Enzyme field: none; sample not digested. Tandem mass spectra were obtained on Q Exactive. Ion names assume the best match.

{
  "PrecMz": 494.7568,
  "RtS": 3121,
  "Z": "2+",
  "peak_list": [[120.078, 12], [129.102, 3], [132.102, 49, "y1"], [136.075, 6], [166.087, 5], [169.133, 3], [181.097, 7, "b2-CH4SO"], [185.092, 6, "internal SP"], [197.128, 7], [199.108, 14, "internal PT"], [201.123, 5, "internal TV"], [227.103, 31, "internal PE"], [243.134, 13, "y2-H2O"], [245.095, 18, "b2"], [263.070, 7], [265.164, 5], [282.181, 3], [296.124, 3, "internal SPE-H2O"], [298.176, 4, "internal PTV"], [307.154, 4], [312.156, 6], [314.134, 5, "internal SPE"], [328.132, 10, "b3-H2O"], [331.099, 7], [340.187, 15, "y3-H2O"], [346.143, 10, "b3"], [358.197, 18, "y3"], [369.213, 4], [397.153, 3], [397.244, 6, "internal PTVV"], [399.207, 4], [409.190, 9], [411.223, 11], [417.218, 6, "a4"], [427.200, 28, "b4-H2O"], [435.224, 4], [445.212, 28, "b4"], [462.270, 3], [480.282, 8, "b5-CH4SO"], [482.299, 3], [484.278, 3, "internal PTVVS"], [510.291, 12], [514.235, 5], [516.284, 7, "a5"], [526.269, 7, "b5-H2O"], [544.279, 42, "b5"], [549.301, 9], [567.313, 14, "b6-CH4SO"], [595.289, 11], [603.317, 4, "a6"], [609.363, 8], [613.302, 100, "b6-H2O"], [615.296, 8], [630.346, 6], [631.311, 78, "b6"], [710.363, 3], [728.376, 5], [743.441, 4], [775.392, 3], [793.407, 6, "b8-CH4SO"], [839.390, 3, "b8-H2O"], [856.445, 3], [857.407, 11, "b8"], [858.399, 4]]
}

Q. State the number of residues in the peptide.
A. 9 residues in total.

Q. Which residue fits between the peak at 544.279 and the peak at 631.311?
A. Gap of 87.032 observed, consistent with residue mass 87.032 for serine (S).

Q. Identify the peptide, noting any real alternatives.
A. M(+15.99)PTVVSPEL
Confidence in the match: 98%